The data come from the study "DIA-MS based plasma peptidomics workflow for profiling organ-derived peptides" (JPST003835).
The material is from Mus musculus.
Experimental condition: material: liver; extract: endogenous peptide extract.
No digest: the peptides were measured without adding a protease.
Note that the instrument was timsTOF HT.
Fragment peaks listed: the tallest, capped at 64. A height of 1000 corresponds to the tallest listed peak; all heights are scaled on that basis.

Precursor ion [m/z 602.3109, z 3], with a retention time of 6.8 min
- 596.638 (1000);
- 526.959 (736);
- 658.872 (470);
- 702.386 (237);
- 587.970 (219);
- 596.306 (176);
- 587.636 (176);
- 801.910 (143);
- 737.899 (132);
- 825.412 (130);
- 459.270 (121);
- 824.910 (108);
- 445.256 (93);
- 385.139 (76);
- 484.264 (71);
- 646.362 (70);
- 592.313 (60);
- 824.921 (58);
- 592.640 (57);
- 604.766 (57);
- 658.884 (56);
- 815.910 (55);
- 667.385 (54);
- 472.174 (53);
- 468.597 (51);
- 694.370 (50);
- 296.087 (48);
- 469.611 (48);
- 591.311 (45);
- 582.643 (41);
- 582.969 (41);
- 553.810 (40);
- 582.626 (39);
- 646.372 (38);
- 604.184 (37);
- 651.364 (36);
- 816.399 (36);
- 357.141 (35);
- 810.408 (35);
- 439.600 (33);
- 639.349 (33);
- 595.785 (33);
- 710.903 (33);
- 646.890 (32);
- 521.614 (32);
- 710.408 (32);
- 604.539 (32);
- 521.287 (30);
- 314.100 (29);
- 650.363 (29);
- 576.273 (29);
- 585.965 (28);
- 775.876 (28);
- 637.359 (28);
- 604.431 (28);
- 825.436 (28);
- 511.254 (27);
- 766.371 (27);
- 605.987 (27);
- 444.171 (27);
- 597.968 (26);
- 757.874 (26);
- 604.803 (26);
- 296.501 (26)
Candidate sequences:
1) [Gln->pyro-Glu]-QDSASPIRNTHRGQVR - 0.99
Mass error: +1.1 ppm
Matched intensity: 59%
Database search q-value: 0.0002
Protein's organism: Mus musculus
Order not fixed by the main ion series: Q1-D2, P6-R8, N9-H11, G13-Q14
Peaks accounted for: 459.270 y4, 484.264 y8^2+, 667.385 y11^2+, 710.903 y12^2+, 526.959 y14^3+, 314.100 b3, 385.139 b4, 472.174 b5, 595.785 b11^2+, 766.371 b14^2+, 815.910 b15^2+, 658.872 y11-17^2+, 702.386 y12-17^2+, 737.899 y13-17^2+, 296.087 b3-18, 357.141 a4, 596.306 precursor-18^3+, 596.638 precursor-17^3+